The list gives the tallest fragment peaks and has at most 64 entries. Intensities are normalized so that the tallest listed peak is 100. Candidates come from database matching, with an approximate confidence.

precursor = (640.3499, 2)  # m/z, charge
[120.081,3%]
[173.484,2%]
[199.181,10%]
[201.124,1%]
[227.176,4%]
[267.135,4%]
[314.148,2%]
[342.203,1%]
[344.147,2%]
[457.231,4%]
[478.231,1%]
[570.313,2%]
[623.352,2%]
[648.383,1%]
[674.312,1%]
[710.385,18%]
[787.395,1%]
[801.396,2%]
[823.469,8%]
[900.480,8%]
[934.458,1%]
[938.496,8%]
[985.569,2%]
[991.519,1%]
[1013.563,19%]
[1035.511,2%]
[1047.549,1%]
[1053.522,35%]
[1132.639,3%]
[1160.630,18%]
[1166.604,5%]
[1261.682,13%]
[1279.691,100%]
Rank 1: LLDDISSRIFT
Estimated confidence: firm, 99%
Modified residues: none; Formula: C57H94N14O19; Monoisotopic mass: 1278.6820 Da; Error: +2.6 ppm; Protein: ADP-ribosylation factor-like protein 2 (ARL2, P36404); Taxon: Homo sapiens; Precursor neutral mass: 1278.685 Da
Interpreted peaks: imm. F 120.081, a2 199.181, IS internal 201.124, b2 227.176, y2 267.135, b3 342.203, LDD internal 344.147, b4 457.231, b5 570.313, y5 623.352, y6 710.385, y7 823.469, b8 900.480, y8 938.496, a9 985.569, b9 1013.563, y9-H2O 1035.511, y9 1053.522, a10 1132.639, b10 1160.630, y10 1166.604, parent 1279.691

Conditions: This one is from Homo sapiens. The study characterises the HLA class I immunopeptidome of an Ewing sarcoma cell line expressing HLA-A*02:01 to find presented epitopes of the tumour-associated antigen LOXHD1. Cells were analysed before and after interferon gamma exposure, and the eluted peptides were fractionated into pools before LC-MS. Recorded for this sample: run type: fraction series; strain: SK-N-MC expressing HLA-A*02:01; material: cells; health: Ewing sarcoma; treatment: untreated; extract: HLA class I peptides (bb7.2 immunoprecipitation); fraction: 8. The peptides were measured without protease digestion. The instrument used was Orbitrap Fusion.